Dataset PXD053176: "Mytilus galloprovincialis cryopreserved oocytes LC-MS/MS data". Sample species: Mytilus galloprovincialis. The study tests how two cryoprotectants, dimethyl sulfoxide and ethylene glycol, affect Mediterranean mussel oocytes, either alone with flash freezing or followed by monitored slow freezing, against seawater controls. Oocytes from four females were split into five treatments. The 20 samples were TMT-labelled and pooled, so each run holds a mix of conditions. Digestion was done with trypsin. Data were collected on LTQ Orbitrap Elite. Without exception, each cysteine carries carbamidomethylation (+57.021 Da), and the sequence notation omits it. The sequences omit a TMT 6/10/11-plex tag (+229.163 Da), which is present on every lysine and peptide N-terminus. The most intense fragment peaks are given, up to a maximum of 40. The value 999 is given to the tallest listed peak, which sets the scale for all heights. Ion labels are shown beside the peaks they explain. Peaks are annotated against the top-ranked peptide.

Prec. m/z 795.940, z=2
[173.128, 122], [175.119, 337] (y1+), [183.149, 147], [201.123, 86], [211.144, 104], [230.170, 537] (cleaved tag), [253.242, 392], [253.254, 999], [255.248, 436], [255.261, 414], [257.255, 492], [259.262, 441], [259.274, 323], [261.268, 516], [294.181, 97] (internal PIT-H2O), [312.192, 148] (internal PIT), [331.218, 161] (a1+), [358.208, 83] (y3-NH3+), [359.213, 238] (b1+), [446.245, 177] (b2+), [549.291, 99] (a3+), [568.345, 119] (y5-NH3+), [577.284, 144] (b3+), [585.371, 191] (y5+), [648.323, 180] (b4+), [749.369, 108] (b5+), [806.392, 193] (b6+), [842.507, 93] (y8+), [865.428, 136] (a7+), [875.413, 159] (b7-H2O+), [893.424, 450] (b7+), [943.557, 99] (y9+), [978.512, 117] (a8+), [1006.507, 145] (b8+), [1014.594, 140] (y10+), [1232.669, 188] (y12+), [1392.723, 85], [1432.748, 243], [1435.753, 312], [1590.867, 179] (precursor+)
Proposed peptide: ESMATGSIPITVR
Confidence: almost certain
Bond coverage: 9 of 12 | Species: Mytilus galloprovincialis